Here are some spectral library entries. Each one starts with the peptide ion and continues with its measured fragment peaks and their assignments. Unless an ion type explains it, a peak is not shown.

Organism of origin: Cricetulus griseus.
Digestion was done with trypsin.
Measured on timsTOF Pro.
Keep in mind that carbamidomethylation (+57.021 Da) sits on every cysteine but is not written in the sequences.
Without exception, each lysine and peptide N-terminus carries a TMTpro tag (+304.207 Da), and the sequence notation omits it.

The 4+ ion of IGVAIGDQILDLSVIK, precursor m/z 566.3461
301.114|10 = internal-GDQ
357.178|7 = internal-DQI
418.295|13 = b1+
451.321|50 = y1+
475.319|32 = b2+
546.389|9 = a3+
564.400|47 = y2+
574.388|87 = b3+
617.429|7 = a4+
645.425|100 = b4+
663.467|7 = y3+
732.504|4 = y4-H2O+
750.504|11 = y4+
758.511|28 = b5+
815.537|10 = b6+
930.554|22 = b7+
1058.603|6 = b8+
Conf.: 90%

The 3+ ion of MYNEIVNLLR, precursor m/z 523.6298
136.075|100 = immonium Y
175.121|26 = y1+
288.205|4 = y2+
401.287|8 = y3+
408.258|18 = a1+
436.255|39 = b1+
498.305|9 = y4-NH3+
515.329|39 = y4+
571.319|16 = a2+
597.370|3 = y5-NH3+
599.316|21 = b2+
614.397|64 = y5+
685.364|10 = a3+
713.360|27 = b3+
727.479|11 = y6+
814.404|6 = a4+
842.401|15 = b4+
856.520|6 = y7+
Conf.: 99%

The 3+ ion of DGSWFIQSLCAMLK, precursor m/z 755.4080
120.082|100 = immonium F
159.093|66 = immonium W
451.318|33 = y1+
564.291|10 = b3+
564.402|32 = y2+
695.441|34 = y3+
722.376|13 = a4+
750.373|69 = b4+
766.483|23 = y4+
869.449|9 = a5+
897.441|80 = b5+
926.512|14 = y5+
1010.524|22 = b6+
Conf.: 99%

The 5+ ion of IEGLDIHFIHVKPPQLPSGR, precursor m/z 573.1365
110.073|100 = immonium H
120.080|11 = immonium F
175.118|14 = y1+
305.213|8 = whole tag
390.301|3 = a1+
398.214|10 = y4-H2O+
399.199|6 = y4-NH3+
416.226|13 = y4+
418.301|7 = b1+
436.256|4 = internal-PPQL
529.304|11 = y5+
547.342|5 = b2+
604.362|9 = b3+
615.341|4 = b8++
640.346|3 = y6-NH3+
657.369|3 = y6+
736.414|3 = y7-H2O+
754.418|12 = y7+
832.471|33 = b5+
851.466|4 = y8+
945.562|21 = b6+
1082.613|16 = b7+
1342.751|6 = b9+
Conf.: 99%